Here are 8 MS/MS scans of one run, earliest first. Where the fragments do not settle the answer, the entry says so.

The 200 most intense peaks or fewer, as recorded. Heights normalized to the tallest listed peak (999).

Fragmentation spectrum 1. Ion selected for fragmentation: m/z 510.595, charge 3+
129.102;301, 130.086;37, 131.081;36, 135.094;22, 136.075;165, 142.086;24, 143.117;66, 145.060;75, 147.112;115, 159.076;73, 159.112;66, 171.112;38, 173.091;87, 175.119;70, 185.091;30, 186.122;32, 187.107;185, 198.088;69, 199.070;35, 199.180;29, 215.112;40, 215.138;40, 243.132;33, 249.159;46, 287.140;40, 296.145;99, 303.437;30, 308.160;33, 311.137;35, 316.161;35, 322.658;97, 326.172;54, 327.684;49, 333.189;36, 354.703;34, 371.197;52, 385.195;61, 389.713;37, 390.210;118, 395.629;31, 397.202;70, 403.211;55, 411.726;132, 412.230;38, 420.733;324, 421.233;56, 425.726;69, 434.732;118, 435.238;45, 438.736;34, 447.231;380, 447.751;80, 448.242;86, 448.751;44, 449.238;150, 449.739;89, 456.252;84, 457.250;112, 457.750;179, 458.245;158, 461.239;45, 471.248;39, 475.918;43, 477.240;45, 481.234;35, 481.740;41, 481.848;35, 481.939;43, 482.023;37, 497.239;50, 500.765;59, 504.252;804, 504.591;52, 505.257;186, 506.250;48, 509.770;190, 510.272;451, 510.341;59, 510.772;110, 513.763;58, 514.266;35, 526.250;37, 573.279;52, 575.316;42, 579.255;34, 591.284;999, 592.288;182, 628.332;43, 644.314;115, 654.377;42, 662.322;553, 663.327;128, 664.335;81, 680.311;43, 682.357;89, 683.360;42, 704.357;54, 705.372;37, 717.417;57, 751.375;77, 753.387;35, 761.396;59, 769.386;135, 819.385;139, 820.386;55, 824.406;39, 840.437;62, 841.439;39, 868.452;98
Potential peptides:
#1 GKK(cm)YFSVASGGGTGR, probability 55%
#2 GK(cm)KYFSVASGGGTGR, probability 15%
#3 another sequence or form, probability 30%
These differ only in where the modification sits.
Fragment assignments under the best match: int(AS-CO) (131.08), imm(Y) (136.08), int(VA-CO) (143.12), int(SG) (145.06), int(AS) (159.08), int(SV-CO) (159.11), int(VA) (171.11), y1 (175.12), b2 (186.12), int(SV) (187.11), y2-NH3 (215.11), y7-H2O++ (287.14), y7++ (296.15), int(YF) (311.14), y3-NH3 (316.16), y8-H2O++ (322.66), y3 (333.19), b6++ (385.20), y4 (390.21), b7-H2O++ (425.73), b7++ (434.73), b7++ iso1 (435.24), y5 (447.23), b8-H2O++ (461.24), int(K(cm)YF) (497.24), y6 (504.25), y6 iso1 (505.26), b9++ (513.76), b9++ iso1 (514.27), y7-H2O (573.28), y7 (591.28), y7 iso1 (592.29), y8-H2O (644.31), y8 (662.32), y8 iso1 (663.33), y8 iso2 (664.34), b5 (682.36), b5 iso1 (683.36), b6-H2O (751.38), y9 (761.40), b6 (769.39), b7 (868.45)

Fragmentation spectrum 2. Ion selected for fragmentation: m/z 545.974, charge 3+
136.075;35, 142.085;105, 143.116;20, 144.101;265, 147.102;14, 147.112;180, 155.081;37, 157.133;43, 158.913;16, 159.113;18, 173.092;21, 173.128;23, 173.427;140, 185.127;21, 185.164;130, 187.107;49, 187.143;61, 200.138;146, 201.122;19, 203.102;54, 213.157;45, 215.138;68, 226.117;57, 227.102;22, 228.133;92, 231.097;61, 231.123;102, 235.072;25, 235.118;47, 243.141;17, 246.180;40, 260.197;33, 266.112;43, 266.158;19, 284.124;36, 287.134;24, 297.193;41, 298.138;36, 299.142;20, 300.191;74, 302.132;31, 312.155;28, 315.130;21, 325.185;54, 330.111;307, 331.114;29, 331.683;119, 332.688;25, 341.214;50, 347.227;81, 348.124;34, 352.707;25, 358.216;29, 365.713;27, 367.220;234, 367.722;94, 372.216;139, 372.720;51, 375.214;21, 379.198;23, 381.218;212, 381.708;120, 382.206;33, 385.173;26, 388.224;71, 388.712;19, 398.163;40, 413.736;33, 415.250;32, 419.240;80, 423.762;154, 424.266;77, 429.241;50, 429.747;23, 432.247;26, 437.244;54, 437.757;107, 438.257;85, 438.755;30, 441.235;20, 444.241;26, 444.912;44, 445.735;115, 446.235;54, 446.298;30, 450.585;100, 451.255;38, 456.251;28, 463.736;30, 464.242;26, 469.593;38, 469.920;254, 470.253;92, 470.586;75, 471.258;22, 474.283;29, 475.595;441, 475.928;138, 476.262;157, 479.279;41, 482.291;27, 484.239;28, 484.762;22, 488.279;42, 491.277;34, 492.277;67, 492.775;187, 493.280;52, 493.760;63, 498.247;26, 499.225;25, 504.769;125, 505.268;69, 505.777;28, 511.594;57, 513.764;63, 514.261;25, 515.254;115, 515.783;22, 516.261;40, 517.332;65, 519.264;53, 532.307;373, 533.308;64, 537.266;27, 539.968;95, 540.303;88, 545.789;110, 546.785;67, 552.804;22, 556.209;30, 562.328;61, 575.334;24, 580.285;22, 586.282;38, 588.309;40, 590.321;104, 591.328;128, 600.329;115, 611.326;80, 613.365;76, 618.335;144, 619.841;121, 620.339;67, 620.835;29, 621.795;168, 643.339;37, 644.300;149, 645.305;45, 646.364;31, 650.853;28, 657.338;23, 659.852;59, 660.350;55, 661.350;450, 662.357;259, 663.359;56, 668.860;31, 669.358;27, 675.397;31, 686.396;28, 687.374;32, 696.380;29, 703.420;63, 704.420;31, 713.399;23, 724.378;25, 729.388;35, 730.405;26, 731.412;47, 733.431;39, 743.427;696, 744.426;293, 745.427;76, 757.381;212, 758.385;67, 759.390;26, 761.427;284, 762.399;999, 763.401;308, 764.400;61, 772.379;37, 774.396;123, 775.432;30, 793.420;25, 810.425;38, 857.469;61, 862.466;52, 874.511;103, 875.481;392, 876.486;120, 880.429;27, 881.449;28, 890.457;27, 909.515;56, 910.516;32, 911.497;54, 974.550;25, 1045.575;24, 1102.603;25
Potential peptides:
#1 IK(cm)HPGAVLTEGQTVK, probability 75%
#2 another sequence or form, probability 25%
Fragment assignments: b2-NH3++ (142.09), y1 (147.11), int(PG) (155.08), int(TV-CO) (173.13), int(VL-CO) (185.16), int(LT-CO) (187.14), int(TV) (201.12), int(TE-CO) (203.10), int(VL) (213.16), int(LT) (215.14), int(PGA) (226.12), int(GAV) (228.13), int(TE) (231.10), int(HP) (235.12), y2 (246.18), int(GQT) (287.13), b2 (300.19), int(EGQ) (315.13), int(PGAV) (325.19), b6++ (331.68), int(GAVL) (341.21), y3 (347.23), b7-H2O++ (372.22), b7-H2O++ iso1 (372.72), b7++ (381.22), b3-H2O (419.24), b8-NH3++ (429.24), b8-NH3++ iso1 (429.75), b8++ (437.76), b8++ iso1 (438.26), b8++ iso2 (438.76), b9-H2O++ (479.28), b9++ (488.28), y5 (532.31), y5 iso1 (533.31), precursor-H2O+++ (539.97), precursor-H2O+++ iso1 (540.30), b10++ (552.80), b5 (591.33), y12++ (600.33), y6-H2O (643.34), y13-H2O++ (659.85), y13-H2O++ iso1 (660.35), y6 (661.35), y6 iso1 (662.36), y6 iso2 (663.36), y13++ (668.86), y13++ iso1 (669.36), a7 (733.43), b7 (761.43), y7 (762.40), y7 iso1 (763.40), y7 iso2 (764.40), y8-H2O (857.47), b8 (874.51), y8 (875.48), y8 iso1 (876.49), y9 (974.55), y10 (1045.58), y11 (1102.60)

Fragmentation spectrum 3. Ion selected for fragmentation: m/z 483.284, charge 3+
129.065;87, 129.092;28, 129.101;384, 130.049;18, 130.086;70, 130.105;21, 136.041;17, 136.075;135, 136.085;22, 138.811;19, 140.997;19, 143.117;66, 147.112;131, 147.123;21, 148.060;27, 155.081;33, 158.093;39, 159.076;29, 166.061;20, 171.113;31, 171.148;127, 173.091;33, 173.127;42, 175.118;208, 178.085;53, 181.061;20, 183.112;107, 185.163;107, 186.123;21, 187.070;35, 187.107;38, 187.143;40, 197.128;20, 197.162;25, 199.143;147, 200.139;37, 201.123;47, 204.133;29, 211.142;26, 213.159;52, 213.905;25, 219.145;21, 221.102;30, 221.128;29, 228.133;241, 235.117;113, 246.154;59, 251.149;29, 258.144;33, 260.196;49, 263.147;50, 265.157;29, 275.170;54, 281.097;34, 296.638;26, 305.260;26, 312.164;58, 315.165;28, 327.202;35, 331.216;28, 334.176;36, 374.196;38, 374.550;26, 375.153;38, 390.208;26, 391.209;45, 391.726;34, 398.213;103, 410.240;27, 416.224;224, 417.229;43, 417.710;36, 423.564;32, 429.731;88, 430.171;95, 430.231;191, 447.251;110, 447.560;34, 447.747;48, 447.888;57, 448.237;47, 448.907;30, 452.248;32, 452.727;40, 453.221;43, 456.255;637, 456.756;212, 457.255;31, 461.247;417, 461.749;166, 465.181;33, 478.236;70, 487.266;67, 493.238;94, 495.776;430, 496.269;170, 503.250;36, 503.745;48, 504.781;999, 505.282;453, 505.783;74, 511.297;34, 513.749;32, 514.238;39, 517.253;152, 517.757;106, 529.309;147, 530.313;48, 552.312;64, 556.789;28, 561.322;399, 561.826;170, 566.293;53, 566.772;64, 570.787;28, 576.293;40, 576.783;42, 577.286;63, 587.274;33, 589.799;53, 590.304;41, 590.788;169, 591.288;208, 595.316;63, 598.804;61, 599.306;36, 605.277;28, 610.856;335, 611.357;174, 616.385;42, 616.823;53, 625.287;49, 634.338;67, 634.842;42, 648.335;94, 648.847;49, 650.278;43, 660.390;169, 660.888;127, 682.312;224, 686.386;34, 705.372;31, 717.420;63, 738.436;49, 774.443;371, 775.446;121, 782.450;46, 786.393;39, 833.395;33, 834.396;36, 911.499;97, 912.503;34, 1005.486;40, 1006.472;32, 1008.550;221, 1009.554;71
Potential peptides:
#1 GAVVLPHGTGK(cm)VVR, probability 70%
#2 another sequence or form, probability 30%
Fragment assignments: b2 (129.07), int(AV-CO) (143.12), y1-NH3 (158.09), int(GT) (159.08), int(AV) (171.11), int(VV-CO) (171.15), y1 (175.12), int(VL-CO) (185.16), int(VV) (199.14), a3 (200.14), int(LP) (211.14), int(VL) (213.16), b3 (228.13), int(PH) (235.12), b4 (327.20), y8-H2O++ (447.25), y8++ (456.26), y8++ iso1 (456.76), y8++ iso2 (457.26), y9-H2O++ (495.78), y9-NH3++ (496.27), y9++ (504.78), y9++ iso1 (505.28), y9++ iso2 (505.78), y10-H2O++ (552.31), y10++ (561.32), y10++ iso1 (561.83), y11++ (610.86), y11++ iso1 (611.36), y12++ (660.39), y12++ iso1 (660.89), y6 (717.42), y7 (774.44), y7 iso1 (775.45), y8 (911.50), y8 iso1 (912.50), y9 (1008.55), y9 iso1 (1009.55)

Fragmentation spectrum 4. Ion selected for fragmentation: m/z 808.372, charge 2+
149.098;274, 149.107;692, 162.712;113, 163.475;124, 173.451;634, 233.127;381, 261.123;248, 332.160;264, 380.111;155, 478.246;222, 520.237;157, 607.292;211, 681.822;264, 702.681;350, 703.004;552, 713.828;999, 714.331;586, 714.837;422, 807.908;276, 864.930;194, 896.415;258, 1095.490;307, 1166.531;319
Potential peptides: none found

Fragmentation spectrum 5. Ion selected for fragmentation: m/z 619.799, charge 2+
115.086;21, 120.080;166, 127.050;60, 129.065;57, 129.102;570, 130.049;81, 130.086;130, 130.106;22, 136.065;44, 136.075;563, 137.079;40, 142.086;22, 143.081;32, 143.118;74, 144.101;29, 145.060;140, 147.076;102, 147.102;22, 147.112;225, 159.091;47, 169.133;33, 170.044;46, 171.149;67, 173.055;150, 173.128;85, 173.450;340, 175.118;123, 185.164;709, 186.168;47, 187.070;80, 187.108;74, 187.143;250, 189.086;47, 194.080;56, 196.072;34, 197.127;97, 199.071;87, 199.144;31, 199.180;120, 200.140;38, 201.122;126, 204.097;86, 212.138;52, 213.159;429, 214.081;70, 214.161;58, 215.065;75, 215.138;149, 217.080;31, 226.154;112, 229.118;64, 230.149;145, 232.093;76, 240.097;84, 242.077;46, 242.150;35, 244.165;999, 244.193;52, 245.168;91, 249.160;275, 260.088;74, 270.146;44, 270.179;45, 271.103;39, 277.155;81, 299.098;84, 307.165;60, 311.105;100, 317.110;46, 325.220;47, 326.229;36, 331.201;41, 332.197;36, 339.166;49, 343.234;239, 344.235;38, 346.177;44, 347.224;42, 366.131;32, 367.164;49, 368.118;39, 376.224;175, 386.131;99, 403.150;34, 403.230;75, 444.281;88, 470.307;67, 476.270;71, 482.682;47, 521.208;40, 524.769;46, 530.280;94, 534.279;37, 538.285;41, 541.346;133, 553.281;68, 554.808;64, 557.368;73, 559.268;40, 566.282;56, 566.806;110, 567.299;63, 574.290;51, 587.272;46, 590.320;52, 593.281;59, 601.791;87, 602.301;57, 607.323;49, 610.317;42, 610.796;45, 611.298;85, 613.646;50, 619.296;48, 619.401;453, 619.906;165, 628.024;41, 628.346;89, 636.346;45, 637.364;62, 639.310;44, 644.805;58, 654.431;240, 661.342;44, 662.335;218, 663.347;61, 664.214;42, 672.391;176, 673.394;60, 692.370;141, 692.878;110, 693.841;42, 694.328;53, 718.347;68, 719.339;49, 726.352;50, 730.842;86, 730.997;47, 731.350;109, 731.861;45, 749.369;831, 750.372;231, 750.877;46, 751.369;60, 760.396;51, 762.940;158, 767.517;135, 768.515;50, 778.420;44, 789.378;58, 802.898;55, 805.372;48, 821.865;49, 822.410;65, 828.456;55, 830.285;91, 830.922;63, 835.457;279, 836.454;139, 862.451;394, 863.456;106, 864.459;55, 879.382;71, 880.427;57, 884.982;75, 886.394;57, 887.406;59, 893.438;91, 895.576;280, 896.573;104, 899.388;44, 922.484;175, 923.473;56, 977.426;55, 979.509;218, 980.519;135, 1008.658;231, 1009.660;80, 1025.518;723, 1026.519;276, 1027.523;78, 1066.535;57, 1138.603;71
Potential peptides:
#1 N(deam)GSGSYDLTVPK, probability 98%
Theoretical neutral mass: 1237.5826 Da; Protein's organism: Enterocloster citroniae
Fragment assignments: y1-H2O (129.10), y1-NH3 (130.09), y1-H2O iso1 (130.11), imm(Y) (136.08), imm(Y) iso1 (137.08), a2 (145.06), y1 (147.11), b2 (173.06), y2-H2O (226.15), a3 (232.09), b3-H2O (242.08), y2 (244.17), y2 iso1 (245.17), b3 (260.09), b4-H2O (299.10), b4 (317.11), y3-H2O (325.22), y3 (343.23), y3 iso1 (344.24), int(SYD) (366.13), b5-H2O (386.13), y4 (444.28), y10-H2O++ (524.77), y11-H2O++ (553.28), y5 (557.37), precursor-H2O++ (610.80), b7-H2O (664.21), y6 (672.39), y6 iso1 (673.39), y7 (835.46), y7 iso1 (836.45), y8 (922.48), b10-H2O (977.43), y9 (979.51), y9 iso1 (980.52), y10 (1066.54)

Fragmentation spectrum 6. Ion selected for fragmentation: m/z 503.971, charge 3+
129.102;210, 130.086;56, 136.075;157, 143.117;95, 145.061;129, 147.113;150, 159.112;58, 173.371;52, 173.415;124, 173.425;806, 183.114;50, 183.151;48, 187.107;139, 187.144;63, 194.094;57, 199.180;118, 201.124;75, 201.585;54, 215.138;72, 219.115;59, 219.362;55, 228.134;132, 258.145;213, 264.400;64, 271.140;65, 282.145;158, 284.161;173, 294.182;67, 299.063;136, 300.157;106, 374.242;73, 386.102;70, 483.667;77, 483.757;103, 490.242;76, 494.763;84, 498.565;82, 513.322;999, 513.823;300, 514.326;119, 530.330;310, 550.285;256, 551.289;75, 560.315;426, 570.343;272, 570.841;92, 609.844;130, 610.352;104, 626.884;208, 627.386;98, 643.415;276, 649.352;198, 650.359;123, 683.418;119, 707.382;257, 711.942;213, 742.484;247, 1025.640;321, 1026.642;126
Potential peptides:
#1 SGLLNPK(cm)VLGVNIK, probability 75%
#2 another sequence or form, probability 25%
Fragment assignments: y1-H2O (129.10), y1-NH3 (130.09), b2 (145.06), y1 (147.11), int(LN) (228.13), b3 (258.15), int(GVN) (271.14), int(PK(cm)) (284.16), y3 (374.24), y9++ (513.32), y9++ iso1 (513.82), y9++ iso2 (514.33), y5 (530.33), y10++ (570.34), y10++ iso1 (570.84), y11++ (626.88), y11++ iso1 (627.39), y6 (643.42), y13++ (711.94), y7 (742.48), y9 (1025.64), y9 iso1 (1026.64)

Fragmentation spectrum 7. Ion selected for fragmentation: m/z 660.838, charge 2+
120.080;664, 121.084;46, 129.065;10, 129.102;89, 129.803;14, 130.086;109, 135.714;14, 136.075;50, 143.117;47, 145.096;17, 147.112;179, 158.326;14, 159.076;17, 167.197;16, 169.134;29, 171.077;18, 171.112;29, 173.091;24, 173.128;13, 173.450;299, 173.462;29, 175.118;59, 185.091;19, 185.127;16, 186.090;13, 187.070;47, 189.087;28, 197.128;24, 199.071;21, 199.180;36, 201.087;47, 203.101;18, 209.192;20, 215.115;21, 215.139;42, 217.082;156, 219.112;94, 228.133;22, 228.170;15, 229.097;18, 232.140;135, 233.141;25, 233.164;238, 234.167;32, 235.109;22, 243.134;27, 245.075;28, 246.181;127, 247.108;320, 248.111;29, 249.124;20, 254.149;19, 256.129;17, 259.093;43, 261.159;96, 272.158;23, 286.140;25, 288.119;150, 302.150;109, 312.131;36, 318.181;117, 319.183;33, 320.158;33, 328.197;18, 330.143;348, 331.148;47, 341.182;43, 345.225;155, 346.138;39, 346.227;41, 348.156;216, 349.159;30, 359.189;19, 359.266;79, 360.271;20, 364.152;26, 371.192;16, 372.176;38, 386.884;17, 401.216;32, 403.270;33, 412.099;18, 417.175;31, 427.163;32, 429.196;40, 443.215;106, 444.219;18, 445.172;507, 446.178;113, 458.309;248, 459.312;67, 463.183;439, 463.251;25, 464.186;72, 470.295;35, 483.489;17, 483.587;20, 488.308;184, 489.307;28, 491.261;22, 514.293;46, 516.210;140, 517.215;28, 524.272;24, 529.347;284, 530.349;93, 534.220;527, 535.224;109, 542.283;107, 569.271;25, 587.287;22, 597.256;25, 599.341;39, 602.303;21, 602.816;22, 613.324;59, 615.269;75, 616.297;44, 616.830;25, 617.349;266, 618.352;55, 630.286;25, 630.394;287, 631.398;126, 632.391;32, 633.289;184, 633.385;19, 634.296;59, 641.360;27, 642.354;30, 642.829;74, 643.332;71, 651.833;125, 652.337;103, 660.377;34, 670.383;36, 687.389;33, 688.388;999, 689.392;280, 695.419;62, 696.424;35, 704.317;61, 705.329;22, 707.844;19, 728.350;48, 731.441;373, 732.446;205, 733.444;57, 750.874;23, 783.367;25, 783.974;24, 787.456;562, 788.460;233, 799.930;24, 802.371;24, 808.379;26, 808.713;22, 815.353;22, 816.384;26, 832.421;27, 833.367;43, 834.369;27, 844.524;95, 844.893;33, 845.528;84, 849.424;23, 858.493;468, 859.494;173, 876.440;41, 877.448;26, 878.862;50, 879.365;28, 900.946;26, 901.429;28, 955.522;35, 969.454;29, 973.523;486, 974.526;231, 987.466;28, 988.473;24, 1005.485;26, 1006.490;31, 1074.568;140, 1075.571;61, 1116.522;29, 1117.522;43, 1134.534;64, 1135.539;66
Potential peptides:
#1 (fo)-AFTDAVAEELVK, probability 90%
Theoretical neutral mass: 1319.6609 Da
Fragment assignments: imm(F) (120.08), imm(F) iso1 (121.08), y1-H2O (129.10), y1-NH3 (130.09), int(AV-CO) (143.12), y1 (147.11), int(DA-CO) (159.08), int(AV) (171.11), int(AE-CO) (173.09), int(DA) (187.07), int(TD-CO) (189.09), int(TD-H2O) (199.07), int(AE) (201.09), int(EL-CO) (215.14), int(TD) (217.08), a2 (219.11), y2-H2O (228.17), b2-H2O (229.10), int(EL) (243.13), y2 (246.18), b2 (247.11), b2 iso1 (248.11), int(FT) (249.12), int(EE) (259.09), int(DAV) (286.14), int(TDA) (288.12), a3 (320.16), b3-H2O (330.14), b3-H2O iso1 (331.15), int(FTD-H2O) (346.14), b3 (348.16), b3 iso1 (349.16), y3 (359.27), y3 iso1 (360.27), int(FTD) (364.15), int(AVAE) (371.19), int(EEL) (372.18), int(VAEE) (429.20), int(AEEL) (443.22), int(AEEL) iso1 (444.22), b4-H2O (445.17), b4-H2O iso1 (446.18), b4 (463.18), b4 iso1 (464.19), y4-H2O (470.30), y4 (488.31), y4 iso1 (489.31), b5-H2O (516.21), b5-H2O iso1 (517.22), b5 (534.22), b5 iso1 (535.22), y5-H2O (599.34), y5 (617.35), y5 iso1 (618.35), b6 (633.29), b6 iso1 (634.30), precursor-H2O++ (651.83), precursor-H2O++ iso1 (652.34), y6-H2O (670.38), y6 (688.39), y6 iso1 (689.39), y7 (787.46), y7 iso1 (788.46), b8-H2O (815.35), b8 (833.37), b8 iso1 (834.37), y8 (858.49), y8 iso1 (859.49), y9 (973.52), y9 iso1 (974.53), y10 (1074.57), y10 iso1 (1075.57)

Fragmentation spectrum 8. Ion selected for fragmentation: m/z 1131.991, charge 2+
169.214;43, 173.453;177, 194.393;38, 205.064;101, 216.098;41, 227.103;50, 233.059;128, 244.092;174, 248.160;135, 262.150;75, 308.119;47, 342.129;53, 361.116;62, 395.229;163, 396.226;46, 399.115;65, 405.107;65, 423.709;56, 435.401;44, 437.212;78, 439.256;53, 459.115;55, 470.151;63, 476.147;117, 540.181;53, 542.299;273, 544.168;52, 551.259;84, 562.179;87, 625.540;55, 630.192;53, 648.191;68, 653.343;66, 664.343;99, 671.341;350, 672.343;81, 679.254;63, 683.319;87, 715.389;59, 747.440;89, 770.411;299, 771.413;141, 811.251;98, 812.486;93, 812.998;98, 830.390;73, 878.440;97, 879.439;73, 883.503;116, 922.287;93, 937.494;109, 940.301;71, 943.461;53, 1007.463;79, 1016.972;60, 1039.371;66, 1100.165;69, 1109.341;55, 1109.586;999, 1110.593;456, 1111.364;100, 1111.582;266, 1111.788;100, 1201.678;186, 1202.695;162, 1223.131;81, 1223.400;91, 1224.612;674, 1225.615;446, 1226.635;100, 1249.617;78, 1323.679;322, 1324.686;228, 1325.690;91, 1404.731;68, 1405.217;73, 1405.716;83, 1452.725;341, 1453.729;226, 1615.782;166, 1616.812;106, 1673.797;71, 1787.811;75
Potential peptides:
#1 AC[+58.0055]QDN[+0.9840]GYEVDPEIVEFFTK, probability 75%
#2 another sequence or form, probability 25%
Fragment assignments: a2 (205.06), int(QD-CO) (216.10), int(PE) (227.10), b2 (233.06), int(QD) (244.09), y2 (248.16), int(DPE) (342.13), b3 (361.12), y3 (395.23), int(C[+58.0055]QD) (405.11), int(PEIV) (439.26), b4-NH3 (459.12), b4 (476.15), y4 (542.30), b6-H2O (630.19), b6 (648.19), y11-H2O++ (653.34), y5 (671.34), y5 iso1 (672.34), y6 (770.41), y6 iso1 (771.41), b7 (811.25), y7 (883.50), b8-H2O (922.29), b8 (940.30), y17-NH3++ (1007.46), b9 (1039.37), y9 (1109.59), y9 iso1 (1110.59), y10 (1224.61), y10 iso1 (1225.62), y11 (1323.68), y11 iso1 (1324.69), y11 iso2 (1325.69), y12 (1452.73), y12 iso1 (1453.73), y13 (1615.78), y15 (1787.81)

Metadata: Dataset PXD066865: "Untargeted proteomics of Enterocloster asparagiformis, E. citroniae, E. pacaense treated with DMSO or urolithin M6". Experimental condition: material: cell lysate; treatment: vehicle (DMSO); time: 4 h. The proteins were cleaved with trypsin. MS used: Orbitrap Fusion.